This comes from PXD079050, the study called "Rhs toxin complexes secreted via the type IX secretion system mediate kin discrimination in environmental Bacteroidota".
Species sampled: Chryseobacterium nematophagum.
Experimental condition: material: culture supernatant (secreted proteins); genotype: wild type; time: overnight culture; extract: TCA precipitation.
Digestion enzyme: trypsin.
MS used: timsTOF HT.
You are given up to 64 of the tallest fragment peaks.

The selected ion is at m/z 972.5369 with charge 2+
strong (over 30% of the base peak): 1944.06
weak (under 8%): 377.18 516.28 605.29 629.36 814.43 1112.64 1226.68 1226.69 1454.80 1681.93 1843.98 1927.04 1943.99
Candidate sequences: {"VYNLDINGLKNALSNAPK": 0.90}
Formula: C86H142N24O27; Monoisotopic mass: 1943.0476 Da; Precursor mass error: +6.0 ppm; Explained intensity: 93%; Backbone bonds with an ion: 9 of 17; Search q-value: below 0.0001; Precursor neutral mass: 1943.059 Da; Order not fixed by the main ion series: V1-Y2, G8-K10, N11-A12, S14-K18
Matched peaks: 1944.06 is prec+ | 1681.93 is y16+ | 605.29 is b5+ | 629.36 is y6+ | 814.43 is y8+ | 377.18 is b3+ | 1226.68 is y12+ | 1112.64 is y11+ | 516.28 is y5+ | 1454.80 is y14+